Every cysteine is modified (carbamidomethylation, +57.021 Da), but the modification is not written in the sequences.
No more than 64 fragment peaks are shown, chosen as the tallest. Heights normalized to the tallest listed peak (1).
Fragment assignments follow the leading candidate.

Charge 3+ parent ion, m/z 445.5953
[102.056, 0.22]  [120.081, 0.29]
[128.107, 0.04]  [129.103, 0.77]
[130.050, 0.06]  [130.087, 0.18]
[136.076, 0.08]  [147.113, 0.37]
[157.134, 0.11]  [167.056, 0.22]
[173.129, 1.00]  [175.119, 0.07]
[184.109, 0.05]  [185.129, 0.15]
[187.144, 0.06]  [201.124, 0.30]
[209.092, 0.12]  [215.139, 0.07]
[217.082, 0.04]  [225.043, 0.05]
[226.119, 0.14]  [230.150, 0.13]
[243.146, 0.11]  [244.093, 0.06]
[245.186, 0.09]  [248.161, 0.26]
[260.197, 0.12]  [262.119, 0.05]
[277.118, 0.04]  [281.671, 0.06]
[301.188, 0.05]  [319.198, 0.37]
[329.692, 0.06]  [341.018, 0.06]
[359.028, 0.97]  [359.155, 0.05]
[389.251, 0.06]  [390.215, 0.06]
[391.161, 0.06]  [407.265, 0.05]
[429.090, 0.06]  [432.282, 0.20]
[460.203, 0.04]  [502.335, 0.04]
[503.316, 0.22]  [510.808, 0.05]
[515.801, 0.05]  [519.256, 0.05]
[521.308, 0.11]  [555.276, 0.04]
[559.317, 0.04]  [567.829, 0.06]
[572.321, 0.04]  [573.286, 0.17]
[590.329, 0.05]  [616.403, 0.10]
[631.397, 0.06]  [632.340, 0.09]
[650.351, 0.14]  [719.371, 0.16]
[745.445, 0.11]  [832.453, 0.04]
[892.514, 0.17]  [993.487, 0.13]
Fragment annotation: y1 +K 147.11 | y2 +T 248.16 | y3 +A 319.20 | y4 +I 432.28 | y5 +A 503.32 | y6 +L 616.40 | y7 +E 745.45 | y8 +F 892.51 | y9^2 +K 510.81 | y10^2 +N 567.83 | b2 +SL 201.12 | b5 +NKF 590.33 | b6 +E 719.37 | b7 +L 832.45 | y1-H2O 129.10 | y1-NH3 130.09 | y2-H2O 230.15 | y3-H2O 301.19 | y10-NH3^2 559.32 | b5-H2O 572.32 | a2 173.13 | internal LA-CO 157.13 | internal LA 185.13 | internal NK 243.15 | internal FE 277.12 | internal NKF 390.22 | internal NKFE 519.26 | Imm-E 102.06 | Imm-F 120.08
Candidate: SLNKFELAIATK
Estimated confidence: almost certain
Modified residues: none
Formula: C61H103N15O18
From protein: Proteasome subunit beta (LOC116306406, A0A6P8J431)
Neutral mass: 1333.764 Da
Residues the ladder does not order: S1-L2

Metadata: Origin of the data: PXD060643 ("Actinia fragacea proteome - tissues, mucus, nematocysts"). Source species: Actinia fragacea. The sample: extract: SDT buffer protein extract, trypsin digest. Proteins were cut into peptides with trypsin. Instrument: Q Exactive HF (fragmentation by HCD).